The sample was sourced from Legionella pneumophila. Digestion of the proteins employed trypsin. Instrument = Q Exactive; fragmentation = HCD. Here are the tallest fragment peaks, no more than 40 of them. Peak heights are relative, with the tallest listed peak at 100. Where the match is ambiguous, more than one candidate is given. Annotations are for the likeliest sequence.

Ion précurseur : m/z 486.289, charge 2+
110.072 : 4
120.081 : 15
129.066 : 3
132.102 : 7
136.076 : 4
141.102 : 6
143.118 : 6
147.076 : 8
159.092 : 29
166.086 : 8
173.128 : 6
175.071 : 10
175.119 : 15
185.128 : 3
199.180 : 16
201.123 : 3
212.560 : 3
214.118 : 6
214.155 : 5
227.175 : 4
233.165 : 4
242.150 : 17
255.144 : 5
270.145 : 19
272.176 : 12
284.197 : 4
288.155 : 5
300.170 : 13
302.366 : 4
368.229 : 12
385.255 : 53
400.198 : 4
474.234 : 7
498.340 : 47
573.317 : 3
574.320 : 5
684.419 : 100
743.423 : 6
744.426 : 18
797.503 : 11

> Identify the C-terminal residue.
That is arginine (R).

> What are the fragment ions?
147.076,a2
159.092,immonium W
173.128,int. SI-CO
175.071,b2
175.119,y1
201.123,int. SI
270.145,b3-H2O
272.176,int. IW-CO
288.155,b3
300.170,int. IW
368.229,y3-NH3
385.255,y3
474.234,b4
498.340,y4
684.419,y5
797.503,y6

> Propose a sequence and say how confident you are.
* SSIWIPLR (very strong)